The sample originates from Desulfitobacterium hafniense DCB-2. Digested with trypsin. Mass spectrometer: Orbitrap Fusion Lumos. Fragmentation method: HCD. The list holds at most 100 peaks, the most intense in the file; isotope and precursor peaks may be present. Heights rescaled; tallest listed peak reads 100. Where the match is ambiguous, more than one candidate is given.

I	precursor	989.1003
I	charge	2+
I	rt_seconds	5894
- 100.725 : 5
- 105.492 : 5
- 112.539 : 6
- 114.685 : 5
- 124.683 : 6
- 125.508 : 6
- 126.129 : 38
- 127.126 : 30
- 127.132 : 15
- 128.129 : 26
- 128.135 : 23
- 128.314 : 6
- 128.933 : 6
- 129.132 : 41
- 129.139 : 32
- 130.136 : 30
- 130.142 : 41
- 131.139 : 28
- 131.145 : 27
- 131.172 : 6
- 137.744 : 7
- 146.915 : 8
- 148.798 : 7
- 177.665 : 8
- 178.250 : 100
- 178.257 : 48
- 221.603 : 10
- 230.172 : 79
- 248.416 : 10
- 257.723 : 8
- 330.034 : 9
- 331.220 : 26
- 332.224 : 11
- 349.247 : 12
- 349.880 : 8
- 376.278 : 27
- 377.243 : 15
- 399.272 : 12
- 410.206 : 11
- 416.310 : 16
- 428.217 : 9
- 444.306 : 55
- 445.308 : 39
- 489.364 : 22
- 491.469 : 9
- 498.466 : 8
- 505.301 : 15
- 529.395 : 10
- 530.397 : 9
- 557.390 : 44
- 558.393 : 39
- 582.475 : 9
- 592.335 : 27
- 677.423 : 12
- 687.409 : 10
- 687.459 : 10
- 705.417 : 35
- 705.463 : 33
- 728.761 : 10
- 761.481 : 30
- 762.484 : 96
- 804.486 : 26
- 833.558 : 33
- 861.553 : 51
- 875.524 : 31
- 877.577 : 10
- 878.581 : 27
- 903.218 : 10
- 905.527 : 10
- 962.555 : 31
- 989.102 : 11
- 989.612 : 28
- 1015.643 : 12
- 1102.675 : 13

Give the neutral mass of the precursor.
Neutral mass = 2 × (m/z − 1.00728) = 1976.186 Da.

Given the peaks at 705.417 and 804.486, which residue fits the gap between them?
With a residue mass of 99.068, valine (V) matches the gap of 99.069.

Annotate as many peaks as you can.
376.278,y1
489.364,y2
1015.643,y7
1102.675,y8
377.243,b1
505.301,b2
592.335,b3
705.417,b4
804.486,b5
875.524,b6
962.555,b7
687.409,b4-H2O
349.247,a1
677.423,a4
989.102,precursor++
428.217,int. PTQT
230.172,whole tag
126.129,reporter ion
127.126,reporter ion
127.132,reporter ion
128.129,reporter ion
128.135,reporter ion
129.132,reporter ion
129.139,reporter ion
130.136,reporter ion
130.142,reporter ion
131.139,reporter ion
131.145,reporter ion

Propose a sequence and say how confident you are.
#1 (+229.16)-FQSIVASPTQTVIK(+229.16): 0.99

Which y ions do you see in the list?
y1, y2, y7 and y8.

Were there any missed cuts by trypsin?
None.

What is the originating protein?
DUF4179 domain-containing protein (Dhaf_3597, B8FQS7), residues 235 to 248.